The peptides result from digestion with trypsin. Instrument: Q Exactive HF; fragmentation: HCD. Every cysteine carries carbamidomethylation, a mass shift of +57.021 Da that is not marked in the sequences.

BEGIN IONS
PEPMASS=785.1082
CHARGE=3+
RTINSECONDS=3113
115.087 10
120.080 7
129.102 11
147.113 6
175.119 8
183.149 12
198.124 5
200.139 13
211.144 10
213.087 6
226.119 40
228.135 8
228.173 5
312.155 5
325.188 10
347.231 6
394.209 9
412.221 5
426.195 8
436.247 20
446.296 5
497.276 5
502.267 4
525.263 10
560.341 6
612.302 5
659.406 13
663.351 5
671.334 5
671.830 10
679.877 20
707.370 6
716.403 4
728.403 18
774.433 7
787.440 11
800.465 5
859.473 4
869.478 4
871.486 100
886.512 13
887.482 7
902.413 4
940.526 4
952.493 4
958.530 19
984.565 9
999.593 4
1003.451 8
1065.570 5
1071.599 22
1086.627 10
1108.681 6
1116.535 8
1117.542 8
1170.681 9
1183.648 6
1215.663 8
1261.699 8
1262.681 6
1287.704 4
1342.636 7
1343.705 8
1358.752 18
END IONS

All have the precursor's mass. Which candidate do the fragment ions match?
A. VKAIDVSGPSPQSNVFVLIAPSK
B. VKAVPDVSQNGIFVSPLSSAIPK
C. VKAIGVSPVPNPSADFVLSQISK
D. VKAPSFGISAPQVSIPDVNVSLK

VKAPSFGISAPQVSIPDVNVSLK (D).

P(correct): 0.99
What each peak is:
y1+: 147.113
y3+: 347.231
y4+: 446.296
y5+: 560.341
y6+: 659.406
y7+: 774.433
y8+: 871.486
y8++: 436.247
y9+: 984.565
y10+: 1071.599
y11+: 1170.681
b2+: 228.173
b8+: 800.465
b9+: 887.482
b10+: 958.530
b12+: 1183.648
y1-H2O+: 129.102
b2-NH3+: 211.144
b9-H2O+: 869.478
b10-H2O+: 940.526
internal PQ-CO: 198.124
internal KA: 200.139
internal PD: 213.087
internal PQ: 226.119
internal QV: 228.135
internal PDV: 312.155
internal PQV: 325.188
internal PQVS: 412.221
internal PDVN: 426.195
internal PSFGI: 502.267
internal PDVNV: 525.263
imm(F): 120.080